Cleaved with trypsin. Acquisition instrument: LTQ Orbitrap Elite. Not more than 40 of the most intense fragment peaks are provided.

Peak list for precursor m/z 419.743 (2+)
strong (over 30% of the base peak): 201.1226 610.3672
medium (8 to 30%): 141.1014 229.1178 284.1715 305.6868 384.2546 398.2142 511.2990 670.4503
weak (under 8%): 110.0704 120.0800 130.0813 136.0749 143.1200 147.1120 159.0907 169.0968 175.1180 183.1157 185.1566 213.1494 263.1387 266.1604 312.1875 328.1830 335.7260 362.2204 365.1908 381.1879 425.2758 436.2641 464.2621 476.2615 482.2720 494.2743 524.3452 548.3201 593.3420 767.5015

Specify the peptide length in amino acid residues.
Residues: 7.

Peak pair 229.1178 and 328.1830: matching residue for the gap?
The interval measures 99.0652 and matches valine (V), residue mass 99.0684.

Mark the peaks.
147.1120 = y1 | 284.1715 = y2 | 398.2142 = y3 | 511.2990 = y4 | 610.3672 = y5 | 305.6868 = y5++ | 229.1178 = b2 | 328.1830 = b3 | 266.1604 = y2-H2O | 381.1879 = y3-NH3 | 494.2743 = y4-NH3 | 593.3420 = y5-NH3 | 201.1226 = a2 | 365.1908 = int(LNH) | 464.2621 = int(VLNH) | 110.0704 = immonium H

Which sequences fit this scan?
DIVLNHK
Match confidence: 0.98